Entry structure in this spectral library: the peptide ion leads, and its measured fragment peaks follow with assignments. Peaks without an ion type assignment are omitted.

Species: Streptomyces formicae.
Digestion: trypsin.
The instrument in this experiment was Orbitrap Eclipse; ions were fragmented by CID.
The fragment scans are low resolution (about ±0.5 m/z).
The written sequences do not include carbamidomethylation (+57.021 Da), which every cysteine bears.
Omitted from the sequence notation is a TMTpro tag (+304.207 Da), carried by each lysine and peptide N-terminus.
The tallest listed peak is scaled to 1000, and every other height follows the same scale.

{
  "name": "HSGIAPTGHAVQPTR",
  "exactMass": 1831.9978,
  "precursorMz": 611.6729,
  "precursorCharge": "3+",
  "m_z": [293.63,336.22,350.14,373.16,385.68,404.69,501.33,523.24,532.30,567.78,572.84,581.82,586.22,600.27,601.29,605.71,666.84,671.41,699.40,730.85,770.43,771.42,808.43,865.43,1063.55,1064.50],
  "I": [156,359,299,212,508,115,175,179,1000,589,143,471,110,430,116,154,169,387,295,284,884,208,135,134,503,183],
  "label": ["b_3++","y_6++","b_4++","y_3","b_5++","y_7++","y_4 or a_2","y_10-H2O++","y_10++","y_11++","b_9-H2O++","b_9++","b_3","y_5","y_5 M+1","prec-H2O+++","b_11++","y_6","b_4","b_12++","b_5","b_5 M+1","y_7","y_8","y_10","y_10 M+1"]
}
Chance of being right: 99%

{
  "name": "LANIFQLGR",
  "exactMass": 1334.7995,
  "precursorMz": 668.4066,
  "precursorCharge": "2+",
  "m_z": [390.30,418.24,473.32,489.37,603.45,620.43,659.76,716.48,847.49,863.52,918.54,919.39,991.62,1104.64,1161.70],
  "I": [149,519,121,179,384,168,776,683,237,382,1000,107,285,272,315],
  "label": ["a_1","b_1","y_4","b_2","b_3","y_5","prec-H2O++","b_4","y_7","b_5","y_8","y_8 M+1","b_6","b_7","b_8"]
}
Chance of being right: 99%

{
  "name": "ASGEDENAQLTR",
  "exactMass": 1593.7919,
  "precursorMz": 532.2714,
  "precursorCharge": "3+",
  "m_z": [175.16,276.10,325.22,376.23,389.23,390.21,447.19,473.72,495.26,499.27,504.25,517.35,518.33,520.31,539.79,588.38,603.76,649.41,660.33,702.45,710.79,764.45,893.43],
  "I": [189,712,152,268,696,162,582,186,146,158,436,882,221,583,1000,495,375,595,997,653,489,364,161],
  "label": ["y_1","y_2","b_4++","b_1","y_3","y_3 M+1","b_6++","y_8++","b_7-H2O++","y_4-H2O","b_7++","y_4","y_4 M+1","b_3","b_8++","y_5","b_9++","b_4","b_10++","y_6","b_11++","b_5","b_6"]
}
Chance of being right: 99%